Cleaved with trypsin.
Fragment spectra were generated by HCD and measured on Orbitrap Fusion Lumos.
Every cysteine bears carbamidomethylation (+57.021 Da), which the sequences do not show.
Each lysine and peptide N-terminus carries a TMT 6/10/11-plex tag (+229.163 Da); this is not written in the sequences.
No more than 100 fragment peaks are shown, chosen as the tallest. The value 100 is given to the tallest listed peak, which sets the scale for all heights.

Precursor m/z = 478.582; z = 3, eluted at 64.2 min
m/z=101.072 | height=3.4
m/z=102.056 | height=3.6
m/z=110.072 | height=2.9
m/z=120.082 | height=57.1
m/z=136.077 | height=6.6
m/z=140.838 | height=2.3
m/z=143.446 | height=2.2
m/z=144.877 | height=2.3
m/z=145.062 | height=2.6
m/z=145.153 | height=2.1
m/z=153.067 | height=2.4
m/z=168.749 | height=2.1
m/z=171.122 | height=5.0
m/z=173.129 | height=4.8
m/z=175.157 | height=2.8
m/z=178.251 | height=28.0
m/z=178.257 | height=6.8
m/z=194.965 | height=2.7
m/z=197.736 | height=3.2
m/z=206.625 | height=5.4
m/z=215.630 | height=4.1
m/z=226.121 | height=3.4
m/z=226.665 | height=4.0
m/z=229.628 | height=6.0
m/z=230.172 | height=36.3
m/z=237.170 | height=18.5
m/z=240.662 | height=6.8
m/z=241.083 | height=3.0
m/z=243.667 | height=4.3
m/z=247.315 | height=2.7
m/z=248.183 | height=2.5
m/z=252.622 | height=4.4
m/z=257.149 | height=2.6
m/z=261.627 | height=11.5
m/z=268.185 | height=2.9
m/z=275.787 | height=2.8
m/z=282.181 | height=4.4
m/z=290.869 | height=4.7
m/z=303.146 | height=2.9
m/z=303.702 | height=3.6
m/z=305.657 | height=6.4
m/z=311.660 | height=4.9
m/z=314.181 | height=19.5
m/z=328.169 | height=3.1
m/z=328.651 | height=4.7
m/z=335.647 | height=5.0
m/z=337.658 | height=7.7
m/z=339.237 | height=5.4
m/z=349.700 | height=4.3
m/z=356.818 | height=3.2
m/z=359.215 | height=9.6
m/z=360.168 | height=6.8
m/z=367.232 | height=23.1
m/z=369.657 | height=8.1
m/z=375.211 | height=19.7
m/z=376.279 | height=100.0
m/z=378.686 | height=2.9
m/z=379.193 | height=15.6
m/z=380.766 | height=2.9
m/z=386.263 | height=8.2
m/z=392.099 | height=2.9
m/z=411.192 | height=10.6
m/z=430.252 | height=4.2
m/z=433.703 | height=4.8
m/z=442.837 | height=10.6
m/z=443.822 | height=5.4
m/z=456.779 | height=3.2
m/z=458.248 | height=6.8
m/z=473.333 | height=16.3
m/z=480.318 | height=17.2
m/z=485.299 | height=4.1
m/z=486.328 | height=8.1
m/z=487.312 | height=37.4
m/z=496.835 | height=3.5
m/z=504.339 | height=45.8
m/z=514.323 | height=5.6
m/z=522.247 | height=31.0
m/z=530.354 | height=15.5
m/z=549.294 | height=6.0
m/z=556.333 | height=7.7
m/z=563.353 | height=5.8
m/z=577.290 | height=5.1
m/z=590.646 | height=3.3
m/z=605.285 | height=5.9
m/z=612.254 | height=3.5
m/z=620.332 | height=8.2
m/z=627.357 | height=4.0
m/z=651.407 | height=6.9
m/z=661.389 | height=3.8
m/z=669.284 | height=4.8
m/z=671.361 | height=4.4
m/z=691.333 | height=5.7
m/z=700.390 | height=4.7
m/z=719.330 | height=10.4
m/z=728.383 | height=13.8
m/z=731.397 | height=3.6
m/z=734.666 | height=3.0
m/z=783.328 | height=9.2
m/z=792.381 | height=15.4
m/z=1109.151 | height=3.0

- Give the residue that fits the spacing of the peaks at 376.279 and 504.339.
  The spacing of 128.060 matches glutamine (Q), whose residue mass is 128.059.

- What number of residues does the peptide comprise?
  Its length is 7 residues.

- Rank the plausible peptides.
  EM[+31.9898]M[+15.9949]NFQK
ID confidence: 0.90
Also possible: none close

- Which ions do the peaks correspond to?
  376.279 y1+, 504.339 y2+, 651.407 y3+, 359.215 b1+, 522.247 b2+, 669.284 b3+, 783.328 b4+, 486.328 y2-H2O+, 487.312 y2-NH3+, 605.285 b3-CH4SO+, 719.330 b4-CH4SO+, 101.072 immonium Q, 102.056 immonium E, 120.082 immonium F, 230.172 cleaved tag

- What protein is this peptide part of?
  Flagellin (Dhaf_4189, B8FTV4), residues 352 to 358.

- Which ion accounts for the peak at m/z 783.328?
  Ion: b4+. m/z: 783.328. Corresponds to the first 4 residues (EMMN), charge 1+.

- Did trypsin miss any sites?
  There are none.